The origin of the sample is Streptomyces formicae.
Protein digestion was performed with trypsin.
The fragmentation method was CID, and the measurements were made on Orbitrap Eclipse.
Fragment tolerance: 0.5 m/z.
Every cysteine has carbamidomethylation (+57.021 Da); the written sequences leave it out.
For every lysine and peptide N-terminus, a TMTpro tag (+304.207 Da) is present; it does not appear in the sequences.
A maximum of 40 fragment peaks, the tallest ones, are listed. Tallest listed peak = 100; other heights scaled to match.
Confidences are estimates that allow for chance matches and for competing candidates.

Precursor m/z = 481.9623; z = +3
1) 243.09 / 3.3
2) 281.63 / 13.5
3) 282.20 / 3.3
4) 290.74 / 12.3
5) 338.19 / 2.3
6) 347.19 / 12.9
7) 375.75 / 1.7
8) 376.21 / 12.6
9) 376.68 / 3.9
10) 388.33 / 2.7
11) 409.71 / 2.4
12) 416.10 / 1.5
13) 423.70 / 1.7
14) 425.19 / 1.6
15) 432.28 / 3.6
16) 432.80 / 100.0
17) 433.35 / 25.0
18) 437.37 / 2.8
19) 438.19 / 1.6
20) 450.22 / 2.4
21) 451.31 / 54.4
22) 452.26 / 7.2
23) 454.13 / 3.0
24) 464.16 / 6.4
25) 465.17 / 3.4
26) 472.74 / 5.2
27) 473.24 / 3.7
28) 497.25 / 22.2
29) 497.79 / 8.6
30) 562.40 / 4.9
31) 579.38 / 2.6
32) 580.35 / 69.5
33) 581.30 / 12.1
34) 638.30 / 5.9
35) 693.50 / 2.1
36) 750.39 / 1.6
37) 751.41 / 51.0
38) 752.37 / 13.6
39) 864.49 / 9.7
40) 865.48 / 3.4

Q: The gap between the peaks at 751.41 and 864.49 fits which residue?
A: With a residue mass of 113.08, leucine or isoleucine (L/I) matches the gap of 113.08.

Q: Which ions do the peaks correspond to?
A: 451.31 [y1]; 580.35 [y2]; 290.74 [y2^2]; 693.50 [y3]; 347.19 [y3^2]; 638.30 [b3]; 751.41 [b4]; 864.49 [b5]; 432.80 [b5^2]; 497.25 [b6^2]; 562.40 [y2-H2O]; 376.21 [b1 or b4^2]; 581.30 [y2 iso1]; 752.37 [b4 iso1]; 865.48 [b5 iso1]

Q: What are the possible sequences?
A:
- AFDLLEK (0.98)

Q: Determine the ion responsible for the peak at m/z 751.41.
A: m/z 751.41 is due to b4, that is, the first 4 residues (AFDL), charge 1+.

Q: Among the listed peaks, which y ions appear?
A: y1, y2 and y3.

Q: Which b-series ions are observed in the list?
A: b3, b4, b5 and b6.

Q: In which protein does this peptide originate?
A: Putative drug exporters of the RND superfamily (KY5_3366c, A0A291QAA9), residues 55 to 61.